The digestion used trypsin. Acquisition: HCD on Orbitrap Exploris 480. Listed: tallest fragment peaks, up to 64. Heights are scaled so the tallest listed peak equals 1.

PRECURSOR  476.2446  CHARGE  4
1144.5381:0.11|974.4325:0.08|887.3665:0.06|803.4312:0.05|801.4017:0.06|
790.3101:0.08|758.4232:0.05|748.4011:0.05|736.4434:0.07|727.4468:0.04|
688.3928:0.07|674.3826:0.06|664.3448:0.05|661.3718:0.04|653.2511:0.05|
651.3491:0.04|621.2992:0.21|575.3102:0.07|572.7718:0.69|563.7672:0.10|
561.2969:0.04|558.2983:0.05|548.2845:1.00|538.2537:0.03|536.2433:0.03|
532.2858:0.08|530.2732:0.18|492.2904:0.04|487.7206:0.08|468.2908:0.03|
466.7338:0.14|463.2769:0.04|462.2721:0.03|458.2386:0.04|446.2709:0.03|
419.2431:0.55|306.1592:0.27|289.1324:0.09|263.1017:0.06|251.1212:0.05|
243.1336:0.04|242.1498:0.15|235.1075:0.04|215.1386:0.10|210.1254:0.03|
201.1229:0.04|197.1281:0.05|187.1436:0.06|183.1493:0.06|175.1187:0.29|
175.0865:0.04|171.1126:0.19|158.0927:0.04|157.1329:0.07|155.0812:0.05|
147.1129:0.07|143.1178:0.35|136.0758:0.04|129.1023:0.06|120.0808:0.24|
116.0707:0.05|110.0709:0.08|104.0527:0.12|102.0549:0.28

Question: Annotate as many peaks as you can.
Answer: 548.2845 -> y4; 572.7718 -> b11++; 419.2431 -> y3; 143.1178 -> a2; 175.1187 -> y1; 102.0549 -> E immonium; 306.1592 -> y2; 621.2992 -> b12++; 171.1126 -> b2; 530.2732 -> y4-H2O; 242.1498 -> b3; 104.0527 -> M immonium; 1144.5381 -> b11; 563.7672 -> b11-H2O++; 215.1386 -> internal-LE-CO; 289.1324 -> y2-NH3; 110.0709 -> H immonium; 801.4017 -> b8; 758.4232 -> y6; 664.3448 -> b7; 492.2904 -> b5; 661.3718 -> y5; 158.0927 -> y1-NH3; 243.1336 -> internal-LE; 210.1254 -> y3++

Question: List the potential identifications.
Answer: AVALHGDHLDDPLEIMR
How sure: 99%
Also possible: none

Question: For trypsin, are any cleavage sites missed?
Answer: No.